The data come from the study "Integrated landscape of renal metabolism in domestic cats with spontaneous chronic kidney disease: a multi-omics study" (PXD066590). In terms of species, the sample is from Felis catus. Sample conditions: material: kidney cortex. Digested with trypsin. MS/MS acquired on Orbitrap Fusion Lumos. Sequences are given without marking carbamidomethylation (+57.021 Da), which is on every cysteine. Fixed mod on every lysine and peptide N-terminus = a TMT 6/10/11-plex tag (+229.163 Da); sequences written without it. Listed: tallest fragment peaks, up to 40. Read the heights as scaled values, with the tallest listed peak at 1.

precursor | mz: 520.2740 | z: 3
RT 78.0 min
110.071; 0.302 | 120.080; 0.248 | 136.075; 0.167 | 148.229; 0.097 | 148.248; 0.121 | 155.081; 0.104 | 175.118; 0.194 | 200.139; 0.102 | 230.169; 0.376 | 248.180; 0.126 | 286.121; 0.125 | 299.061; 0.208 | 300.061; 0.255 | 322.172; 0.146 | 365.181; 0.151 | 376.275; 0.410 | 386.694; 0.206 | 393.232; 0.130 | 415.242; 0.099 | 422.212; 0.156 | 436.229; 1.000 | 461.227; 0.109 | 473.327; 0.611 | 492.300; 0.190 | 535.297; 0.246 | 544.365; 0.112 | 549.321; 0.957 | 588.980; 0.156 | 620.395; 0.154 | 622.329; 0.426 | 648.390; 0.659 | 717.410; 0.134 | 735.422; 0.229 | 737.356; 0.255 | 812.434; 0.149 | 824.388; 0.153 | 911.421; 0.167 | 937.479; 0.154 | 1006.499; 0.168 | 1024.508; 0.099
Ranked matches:
1. YVGVSSDSVGGFR (prob. 0.99)
Monoisotopic mass: 1557.7990 Da
Error: +0.7 ppm
Bonds covered: 10 of 12
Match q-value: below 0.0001
From protein: ENTH domain-containing protein (CLINT1, A0ABI7WVI9)
Protein positions: 159-171
Stretches of unproven order: G10-F12
Matched peaks:
  120.080 F immonium
  136.075 Y immonium
  175.118 y1
  230.169 cleaved tag
  393.232 b1
  436.229 y4
  492.300 b2
  535.297 y5
  549.321 b3
  620.395 a4
  622.329 y6
  648.390 b4
  717.410 b5-18
  735.422 b5
  737.356 y7
  824.388 y8
  911.421 y9
  937.479 b7
  1006.499 b8-18
  1024.508 b8